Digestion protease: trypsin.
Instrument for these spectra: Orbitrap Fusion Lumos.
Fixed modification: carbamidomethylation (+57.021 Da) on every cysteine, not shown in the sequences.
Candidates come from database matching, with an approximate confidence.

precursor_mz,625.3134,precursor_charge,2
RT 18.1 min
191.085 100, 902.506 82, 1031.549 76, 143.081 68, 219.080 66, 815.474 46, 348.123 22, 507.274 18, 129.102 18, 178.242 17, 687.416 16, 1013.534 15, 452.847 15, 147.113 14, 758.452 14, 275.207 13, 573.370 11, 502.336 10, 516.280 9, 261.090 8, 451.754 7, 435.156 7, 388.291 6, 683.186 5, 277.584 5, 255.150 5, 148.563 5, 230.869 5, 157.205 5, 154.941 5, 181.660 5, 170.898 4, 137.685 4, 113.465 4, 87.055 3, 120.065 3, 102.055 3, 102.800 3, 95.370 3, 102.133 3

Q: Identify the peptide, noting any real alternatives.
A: SMESGANANLKK
Reliability: 0.99
Close rivals: none close

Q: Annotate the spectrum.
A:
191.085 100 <a2>, 902.506 82 <y9>, 1031.549 76 <y10>, 143.081 68 <unassigned>, 219.080 66 <b2>, 815.474 46 <y8>, 348.123 22 <b3>, 507.274 18 <y10-H2O^2>, 129.102 18 <y1-H2O>, 178.242 17 <unassigned>, 687.416 16 <y6>, 1013.534 15 <y10-H2O>, 452.847 15 <unassigned>, 147.113 14 <y1>, 758.452 14 <y7>, 275.207 13 <y2>, 573.370 11 <y5>, 502.336 10 <y4>, 516.280 9 <y10^2>, 261.090 8 <int. ME>, 451.754 7 <y9^2>, 435.156 7 <b4>, 388.291 6 <y3>, 683.186 5 <unassigned>, 277.584 5 <unassigned>, 255.150 5 <unassigned>, 148.563 5 <unassigned>, 230.869 5 <unassigned>, 157.205 5 <unassigned>, 154.941 5 <unassigned>, 181.660 5 <unassigned>, 170.898 4 <unassigned>, 137.685 4 <unassigned>, 113.465 4 <unassigned>, 87.055 3 <Imm-N>, 120.065 3 <unassigned>, 102.055 3 <Imm-E>, 102.800 3 <unassigned>, 95.370 3 <unassigned>, 102.133 3 <unassigned>

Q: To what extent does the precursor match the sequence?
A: m/z (calc) = 625.3139; error = -0.8 ppm.

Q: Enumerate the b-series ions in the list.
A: b2, b3 and b4.